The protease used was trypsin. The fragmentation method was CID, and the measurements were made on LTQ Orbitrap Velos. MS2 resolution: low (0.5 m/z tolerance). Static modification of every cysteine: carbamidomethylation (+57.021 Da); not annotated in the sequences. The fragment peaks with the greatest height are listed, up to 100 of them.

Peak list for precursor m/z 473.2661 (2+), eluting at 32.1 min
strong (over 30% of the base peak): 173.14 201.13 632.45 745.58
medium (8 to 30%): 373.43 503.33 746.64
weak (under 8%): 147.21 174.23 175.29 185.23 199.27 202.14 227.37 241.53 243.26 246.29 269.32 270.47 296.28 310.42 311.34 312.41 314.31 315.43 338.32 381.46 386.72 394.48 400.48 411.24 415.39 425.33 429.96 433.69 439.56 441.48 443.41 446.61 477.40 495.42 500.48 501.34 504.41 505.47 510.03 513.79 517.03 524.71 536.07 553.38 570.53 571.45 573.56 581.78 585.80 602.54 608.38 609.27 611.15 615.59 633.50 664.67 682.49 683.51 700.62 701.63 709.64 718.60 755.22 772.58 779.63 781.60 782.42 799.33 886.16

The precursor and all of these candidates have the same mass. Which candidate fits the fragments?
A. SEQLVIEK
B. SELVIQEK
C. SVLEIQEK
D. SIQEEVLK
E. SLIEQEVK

Candidate E. Matching the b and y ions to the spectrum gives 3 for A, 4 for B, 4 for C, 6 for D and 13 for E.

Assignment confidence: secure, 99%
Fragment assignments: 147.21 = y1 | 246.29 = y2 | 503.33 = y4 | 632.45 = y5 | 745.58 = y6 | 373.43 = y6 2+ | 201.13 = b2 | 314.31 = b3 | 443.41 = b4 | 296.28 = b3-H2O | 553.38 = b5-H2O | 682.49 = b6-H2O | 683.51 = b6-NH3 | 781.60 = b7-H2O | 173.14 = a2 | 504.41 = y4 isotope | 633.50 = y5 isotope | 746.64 = y6 isotope